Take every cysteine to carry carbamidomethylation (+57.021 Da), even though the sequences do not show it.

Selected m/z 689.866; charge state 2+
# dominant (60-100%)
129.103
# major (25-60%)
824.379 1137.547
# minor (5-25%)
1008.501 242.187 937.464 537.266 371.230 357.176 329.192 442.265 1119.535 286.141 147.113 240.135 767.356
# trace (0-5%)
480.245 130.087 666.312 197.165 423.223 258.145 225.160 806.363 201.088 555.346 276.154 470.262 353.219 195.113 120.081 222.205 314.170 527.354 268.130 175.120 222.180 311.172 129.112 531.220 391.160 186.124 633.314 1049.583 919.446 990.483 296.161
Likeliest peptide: LKEAIGTEGGFEK (0.99)
PTMs: none
Formula: C61H99N15O21
Backbone bonds with an ion: 12 of 12
Species: Sordaria macrospora
Order not fixed by the main ion series: none
Peak assignments:
120.081 → Imm-F
129.103 → y1-H2O
130.087 → y1-NH3
147.113 → y1
201.088 → EA internal
225.160 → b2-NH3
242.187 → b2
258.145 → y2-H2O
276.154 → y2
296.161 → EAI-H2O internal
314.170 → EAI internal
353.219 → b3-H2O
371.230 → b3
391.160 → EGGF internal
423.223 → y3
442.265 → b4
480.245 → y4
527.354 → a5
537.266 → y5
555.346 → b5
633.314 → y12++
666.312 → y6
767.356 → y7
806.363 → y8-H2O
824.379 → y8
919.446 → y9-H2O
937.464 → y9
990.483 → y10-H2O
1008.501 → y10
1119.535 → y11-H2O
1137.547 → y11

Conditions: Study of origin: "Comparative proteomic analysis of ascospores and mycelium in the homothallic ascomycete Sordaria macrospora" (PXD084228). The specimen is from Sordaria macrospora. Conditions of this sample: genotype: wild type; medium: SWG medium. Peptides were generated by digestion with trypsin. Peptides were fragmented with HCD and the spectra were recorded on Q Exactive HF.